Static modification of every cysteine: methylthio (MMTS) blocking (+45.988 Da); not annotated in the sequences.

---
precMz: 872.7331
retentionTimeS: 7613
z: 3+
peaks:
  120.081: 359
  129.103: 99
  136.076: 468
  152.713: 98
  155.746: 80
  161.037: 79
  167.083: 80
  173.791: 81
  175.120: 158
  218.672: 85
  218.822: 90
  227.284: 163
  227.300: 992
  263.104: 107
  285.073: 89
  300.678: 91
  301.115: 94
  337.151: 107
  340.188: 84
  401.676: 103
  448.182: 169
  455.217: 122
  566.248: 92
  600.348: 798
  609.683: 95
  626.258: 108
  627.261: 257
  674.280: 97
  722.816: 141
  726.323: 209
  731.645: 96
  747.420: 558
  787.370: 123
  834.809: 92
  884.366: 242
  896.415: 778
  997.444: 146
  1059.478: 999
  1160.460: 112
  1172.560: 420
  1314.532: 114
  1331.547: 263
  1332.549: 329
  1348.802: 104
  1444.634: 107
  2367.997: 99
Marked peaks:
175.120  y(1)
600.348  y(5)
300.678  y(5)²⁺
747.420  y(6)
896.415  y(7)
1059.478  y(8)
1172.560  y(9)
263.104  b(2)
448.182  b(4)
674.280  b(6)
787.370  b(7)
1331.547  b(12)
1444.634  b(13)
1314.532  b(12)-NH3
301.115  int DGQ
340.188  int PEL
455.217  int PELD
120.081  F immonium
136.076  Y immonium
1332.549  b(12)+i
Candidate: FDGQPELDEEGNILYCFPSLQR
Confidence: 99%
Calculated mass: 2615.1672 Da
Explained intensity: 61%
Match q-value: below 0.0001
Measured neutral mass: 2615.177 Da

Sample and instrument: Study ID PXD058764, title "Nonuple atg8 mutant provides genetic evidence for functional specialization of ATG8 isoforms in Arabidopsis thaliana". The sample analysed here came from Arabidopsis thaliana. The study tests whether the nine ATG8 isoforms of Arabidopsis thaliana have specialised functions, using a nonuple atg8 mutant complemented with single isoforms. Proximity labelling proteomics (TurboID fused to ATG8A or ATG8H, with TurboID alone as control) in seedlings under nitrogen starvation or control medium identifies isoform-specific interactors. For digestion, trypsin was used. Data were collected with HCD fragmentation on Orbitrap Exploris 480.